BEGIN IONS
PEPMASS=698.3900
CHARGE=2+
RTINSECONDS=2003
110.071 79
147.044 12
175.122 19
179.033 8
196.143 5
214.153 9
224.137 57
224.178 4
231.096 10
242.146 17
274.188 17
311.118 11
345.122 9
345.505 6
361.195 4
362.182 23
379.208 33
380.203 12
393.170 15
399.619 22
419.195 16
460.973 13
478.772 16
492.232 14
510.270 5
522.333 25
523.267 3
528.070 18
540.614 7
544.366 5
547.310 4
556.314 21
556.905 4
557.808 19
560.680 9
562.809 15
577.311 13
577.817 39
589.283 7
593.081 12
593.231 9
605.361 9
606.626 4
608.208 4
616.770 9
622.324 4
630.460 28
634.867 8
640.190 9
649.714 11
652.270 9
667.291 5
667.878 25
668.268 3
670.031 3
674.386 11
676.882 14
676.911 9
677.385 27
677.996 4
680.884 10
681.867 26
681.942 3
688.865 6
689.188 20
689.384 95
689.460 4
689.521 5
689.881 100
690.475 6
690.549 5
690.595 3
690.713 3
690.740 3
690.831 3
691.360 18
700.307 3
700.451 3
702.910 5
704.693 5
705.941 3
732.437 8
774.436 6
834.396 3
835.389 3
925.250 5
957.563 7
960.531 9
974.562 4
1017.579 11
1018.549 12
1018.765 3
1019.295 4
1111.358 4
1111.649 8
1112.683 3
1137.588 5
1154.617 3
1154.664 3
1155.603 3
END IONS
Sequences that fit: {"QLHGSVTEK[Carbamyl]VVR": "fairly confident"}
Calculated mass: 1394.7630 Da | Explained intensity: 45% | Species: Haloferax mediterranei
Annotated peaks:
y1	175.122
y2	274.188
y4	544.366
y6	774.436
y8	960.531
y9	1017.579
y10	1154.617
y10^2	577.817
b2	242.146
b3	379.208
b5	523.267
b6	622.324
y10-NH3	1137.588
b2-H2O	224.137
b3-H2O	361.195
b3-NH3	362.182
b4-NH3	419.195
b8-H2O	834.396
b8-NH3	835.389
a2	214.153
precursor-H2O^2	689.384
precursor-NH3^2	689.881
TE internal	231.096
imm H	110.071

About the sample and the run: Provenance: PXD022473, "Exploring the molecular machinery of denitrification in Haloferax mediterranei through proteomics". The sample was sourced from Haloferax mediterranei ATCC 33500. The sample: strain: R-4 (ATCC 33500); material: membrane fraction (detergent micelles); genotype: wild type; treatment: anaerobic with 50 mM nitrate (denitrifying); time: 6 days anaerobic incubation; medium: 20% salt water with 0.5% yeast extract; extract: Triton X-100 solubilised membrane proteins; method: reversed-phase peptide LC, positive ESI QTOF, Auto MS/MS. Proteolysis was carried out with trypsin. The peptide ions were fragmented by CID.